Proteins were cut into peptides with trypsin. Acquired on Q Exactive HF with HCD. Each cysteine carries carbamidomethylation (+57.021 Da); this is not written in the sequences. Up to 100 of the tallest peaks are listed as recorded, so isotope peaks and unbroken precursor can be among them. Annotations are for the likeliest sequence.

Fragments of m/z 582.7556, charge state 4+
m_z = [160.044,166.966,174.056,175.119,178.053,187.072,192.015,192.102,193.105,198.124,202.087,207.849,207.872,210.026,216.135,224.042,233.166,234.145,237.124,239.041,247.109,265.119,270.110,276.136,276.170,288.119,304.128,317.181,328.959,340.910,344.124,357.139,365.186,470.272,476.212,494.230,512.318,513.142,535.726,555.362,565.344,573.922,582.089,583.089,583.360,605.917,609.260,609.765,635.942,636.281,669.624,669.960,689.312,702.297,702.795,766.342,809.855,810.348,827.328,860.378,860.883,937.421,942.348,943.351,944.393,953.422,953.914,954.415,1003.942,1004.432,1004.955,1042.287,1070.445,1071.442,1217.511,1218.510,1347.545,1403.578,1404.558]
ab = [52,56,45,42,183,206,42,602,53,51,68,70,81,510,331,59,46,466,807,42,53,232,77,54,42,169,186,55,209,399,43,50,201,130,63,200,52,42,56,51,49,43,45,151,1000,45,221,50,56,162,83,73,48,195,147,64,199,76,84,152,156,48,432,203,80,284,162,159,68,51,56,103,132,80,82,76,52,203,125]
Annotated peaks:
  234.145 y2
  365.186 y3
  494.230 y4
  827.328 y6
  942.348 y7
  1070.445 y8
  535.726 y8++
  1217.511 y9
  1403.578 y11
  702.297 y11++
  766.342 y12++
  809.855 y13++
  953.422 y16++
  635.942 y16+++
  1003.942 y17++
  669.624 y17+++
  609.260 b6
  860.378 b15++
  573.922 b15+++
  216.135 y2-H2O
  476.212 y4-H2O
  944.393 y16-H2O++
  304.128 b3-H2O
  187.072 internal-GE
  237.124 internal-TY-CO
  247.109 internal-TY-H2O
  265.119 internal-TY
  270.110 internal-TGE-H2O
  276.170 internal-FK
  288.119 internal-TGE
  317.181 internal-TSK
  669.960 y17+++ isotope
  702.795 y11++ isotope
  860.883 b15++ isotope
  943.351 y7 isotope
  1071.442 y8 isotope
  1218.510 y9 isotope
ID: GTYTGETSKGEFKDW[Dioxidation]DEMSK - fairly confident
Mods: dioxidation on W15 | Formula: C99H146N24O39S | Calculated monoisotopic mass: 2326.9900 Da | Share of listed intensity explained: 54% | Bond coverage: 14 of 19 | Observed mass: 2326.993 Da | Order taken from the database: G1-Y3, G5-E6, G10-E11, S19-K20